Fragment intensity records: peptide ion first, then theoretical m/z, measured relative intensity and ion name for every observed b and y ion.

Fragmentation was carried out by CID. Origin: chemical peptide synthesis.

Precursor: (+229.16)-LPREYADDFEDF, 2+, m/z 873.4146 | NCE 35
343.254 6 b1
480.279 2 b6²⁺
537.793 25 b7²⁺
595.306 46 b8²⁺
596.408 21 b3
668.840 8 b9²⁺
702.291 1 y11²⁺
725.451 3 b4
733.362 25 b10²⁺
787.278 1 y6
790.875 100 b11²⁺
858.315 2 y7
888.514 1 b5
959.551 1 b6
1074.578 3 b7
1189.605 4 b8
1336.673 2 b9
1403.575 8 y11
1465.716 2 b10

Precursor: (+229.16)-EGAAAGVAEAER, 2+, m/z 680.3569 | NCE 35
304.162 3 y2
359.213 41 b1
375.199 70 y3
401.706 3 y8²⁺
416.234 25 b2
472.743 3 y10²⁺
487.271 59 b3
501.254 3 y11²⁺
504.241 12 y4
558.308 83 b4
575.278 35 y5
629.346 48 b5
674.347 6 y6
686.367 57 b6
731.368 41 y7
785.435 72 b7
802.405 43 y8
856.473 43 b8
873.442 48 y9
944.480 20 y10
985.515 100 b9
1001.501 84 y11
1056.552 23 b10
1185.595 61 b11

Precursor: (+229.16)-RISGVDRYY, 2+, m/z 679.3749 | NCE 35
345.145 6 y2
358.174 1 y5²⁺
371.742 2 b5²⁺
386.271 11 b1
429.256 28 b6²⁺
430.201 7 y7²⁺
486.743 24 y8²⁺
499.355 23 b2
501.246 86 y3
507.306 28 b7²⁺
586.387 2 b3
588.838 27 b8²⁺
616.273 4 y4
643.409 5 b4
715.341 1 y5
742.477 5 b5
772.362 4 y6
857.504 100 b6
859.394 11 y7
972.479 24 y8